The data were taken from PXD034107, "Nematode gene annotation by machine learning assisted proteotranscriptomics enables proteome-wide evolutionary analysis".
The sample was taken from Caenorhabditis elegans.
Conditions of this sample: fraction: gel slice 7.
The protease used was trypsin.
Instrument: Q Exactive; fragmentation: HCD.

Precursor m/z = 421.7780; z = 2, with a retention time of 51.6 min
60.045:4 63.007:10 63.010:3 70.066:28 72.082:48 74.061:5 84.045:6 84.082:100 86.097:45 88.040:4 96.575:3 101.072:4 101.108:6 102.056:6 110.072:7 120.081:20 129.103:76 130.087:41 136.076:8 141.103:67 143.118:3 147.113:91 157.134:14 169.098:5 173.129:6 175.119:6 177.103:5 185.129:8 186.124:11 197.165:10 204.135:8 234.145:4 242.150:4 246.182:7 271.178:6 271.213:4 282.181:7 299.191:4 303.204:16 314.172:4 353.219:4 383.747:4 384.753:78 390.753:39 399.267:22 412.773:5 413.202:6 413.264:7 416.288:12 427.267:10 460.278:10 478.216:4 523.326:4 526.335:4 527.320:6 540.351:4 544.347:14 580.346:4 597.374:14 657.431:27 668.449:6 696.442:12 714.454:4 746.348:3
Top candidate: KLQGVIGK
Match probability: 75%
Runners-up: AKLNLVGK, probability 5%; KLGQVIGK, probability 5%
Assigned peaks, assuming the first:
m/z 72.082: imm(V)
m/z 84.045: imm(Q-NH3)
m/z 84.082: imm(K-NH3)
m/z 86.097: imm(L/I)
m/z 101.072: imm(Q)
m/z 101.108: a1
m/z 129.103: y1-H2O
m/z 130.087: y1-NH3
m/z 147.113: y1
m/z 186.124: y2-H2O
m/z 204.135: y2
m/z 353.219: b3-NH3
m/z 412.773: p-H2O++
m/z 413.264: p-NH3++
m/z 416.288: y4
m/z 427.267: b4
m/z 526.335: b5
m/z 668.449: a7
m/z 696.442: b7
m/z 714.454: y7